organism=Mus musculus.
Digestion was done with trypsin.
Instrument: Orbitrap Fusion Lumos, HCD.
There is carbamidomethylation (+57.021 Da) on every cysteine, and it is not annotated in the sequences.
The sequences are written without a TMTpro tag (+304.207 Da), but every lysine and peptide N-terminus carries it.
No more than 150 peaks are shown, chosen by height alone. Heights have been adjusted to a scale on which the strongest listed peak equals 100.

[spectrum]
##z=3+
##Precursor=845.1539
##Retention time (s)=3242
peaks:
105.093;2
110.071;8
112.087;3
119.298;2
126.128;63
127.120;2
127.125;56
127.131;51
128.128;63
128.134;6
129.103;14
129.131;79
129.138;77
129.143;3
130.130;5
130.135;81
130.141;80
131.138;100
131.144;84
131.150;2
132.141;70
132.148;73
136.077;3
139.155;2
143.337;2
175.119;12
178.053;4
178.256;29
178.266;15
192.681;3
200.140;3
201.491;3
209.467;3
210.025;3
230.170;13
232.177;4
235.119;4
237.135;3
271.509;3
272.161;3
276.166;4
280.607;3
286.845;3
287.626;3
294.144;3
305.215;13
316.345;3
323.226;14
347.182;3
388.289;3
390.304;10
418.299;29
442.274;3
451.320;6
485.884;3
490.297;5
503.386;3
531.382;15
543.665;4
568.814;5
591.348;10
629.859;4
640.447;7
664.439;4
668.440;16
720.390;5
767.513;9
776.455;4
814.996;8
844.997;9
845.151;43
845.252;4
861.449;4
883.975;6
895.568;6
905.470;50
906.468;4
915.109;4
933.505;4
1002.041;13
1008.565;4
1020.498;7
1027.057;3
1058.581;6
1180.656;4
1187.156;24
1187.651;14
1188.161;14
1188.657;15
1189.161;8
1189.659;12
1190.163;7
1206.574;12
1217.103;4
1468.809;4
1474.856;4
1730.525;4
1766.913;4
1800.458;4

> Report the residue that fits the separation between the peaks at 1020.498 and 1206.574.
A difference of 186.076 is observed; it matches tryptophan (W), residue mass 186.079.

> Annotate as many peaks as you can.
175.119 y1, 276.166 y2, 490.297 y4, 591.348 y5, 720.390 y6, 905.470 y8, 1020.498 y9, 1206.574 y10, 883.975 y12(2+), 933.505 y13(2+), 1002.041 y14(2+), 1058.581 y15(2+), 418.299 b1, 531.382 b2, 668.440 b3, 767.513 b4, 895.568 b5, 664.439 b6(2+), 814.996 b8(2+), 390.304 a1, 503.386 a2, 640.447 a3, 845.151 prec(3+), 237.135 int(HV), 110.071 immonium H, 112.087 immonium R-NH3, 305.215 tag ion, 126.128 tag reporter, 127.120 tag reporter, 127.125 tag reporter, 127.131 tag reporter, 128.128 tag reporter, 128.134 tag reporter, 129.131 tag reporter, 129.138 tag reporter, 129.143 tag reporter, 130.130 tag reporter, 130.135 tag reporter, 130.141 tag reporter, 131.138 tag reporter, 131.144 tag reporter, 131.150 tag reporter, 132.141 tag reporter, 132.148 tag reporter, 906.468 y8 13C

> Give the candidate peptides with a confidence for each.
LIHVQKWN[Deamidated]GQETTLTR [99%]

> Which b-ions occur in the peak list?
b1, b2, b3, b4, b5, b6 and b8.

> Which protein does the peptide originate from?
Fatty acid-binding protein, heart (Fabp3, P11404), residues 92 to 107.

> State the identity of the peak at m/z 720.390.
The ion observed at m/z 720.390 is y6. It represents the last 6 residues (ETTLTR), charge 1+.